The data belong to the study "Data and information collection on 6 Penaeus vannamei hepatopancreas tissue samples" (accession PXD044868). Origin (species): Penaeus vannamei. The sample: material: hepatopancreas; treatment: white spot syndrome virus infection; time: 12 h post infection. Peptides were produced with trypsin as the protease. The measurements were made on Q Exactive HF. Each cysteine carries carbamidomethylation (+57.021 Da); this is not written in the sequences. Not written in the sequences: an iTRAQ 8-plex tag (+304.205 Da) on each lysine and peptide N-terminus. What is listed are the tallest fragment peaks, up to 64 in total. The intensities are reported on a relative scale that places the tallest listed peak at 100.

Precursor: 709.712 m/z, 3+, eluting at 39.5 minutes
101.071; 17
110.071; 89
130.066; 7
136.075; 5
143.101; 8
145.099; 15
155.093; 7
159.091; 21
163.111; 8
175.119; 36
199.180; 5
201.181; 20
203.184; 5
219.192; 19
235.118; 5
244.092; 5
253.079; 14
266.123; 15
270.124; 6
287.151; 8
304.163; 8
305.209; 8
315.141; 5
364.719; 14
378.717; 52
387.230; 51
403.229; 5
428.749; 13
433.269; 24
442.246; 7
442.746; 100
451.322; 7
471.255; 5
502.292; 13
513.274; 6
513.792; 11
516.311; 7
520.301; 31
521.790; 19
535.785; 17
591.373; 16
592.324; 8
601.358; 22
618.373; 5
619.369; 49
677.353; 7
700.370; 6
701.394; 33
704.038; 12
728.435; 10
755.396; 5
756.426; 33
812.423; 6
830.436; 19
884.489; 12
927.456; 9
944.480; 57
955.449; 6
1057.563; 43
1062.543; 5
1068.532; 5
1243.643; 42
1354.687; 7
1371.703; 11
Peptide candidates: {"QSVHQWLNEGQLVER": "confident"}
Modified residues: only the fixed ones; Explained intensity: 74%; Bonds covered: 13 of 14; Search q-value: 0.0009; From protein: Putative serine/threonine-protein phosphatase 6 regulatory subunit 3 isoform X1 (C7M84_021486, A0A3R7PVR4); Stretches of unproven order: G10-Q11
Matched peaks:
  101.071 immonium Q
  110.071 immonium H
  159.091 immonium W
  175.119 y1
  244.092 internal-NE
  266.123 internal-HQ
  287.151 internal-QW-CO
  304.163 y2
  315.141 internal-QW
  378.717 b4 2+
  403.229 y3
  433.269 b1
  442.746 b5 2+
  502.292 b2-H2O
  516.311 y4
  520.301 b2
  535.785 b6 2+
  591.373 a3
  592.324 b7 2+
  601.358 b3-H2O
  619.369 b3
  677.353 y11-H2O 2+
  701.394 y6
  704.038 prec-NH3 3+
  728.435 a4
  756.426 b4
  812.423 y7-H2O
  830.436 y7
  884.489 b5
  927.456 y8-NH3
  944.480 y8
  1057.563 y9
  1243.643 y10
  1354.687 y11-NH3
  1371.703 y11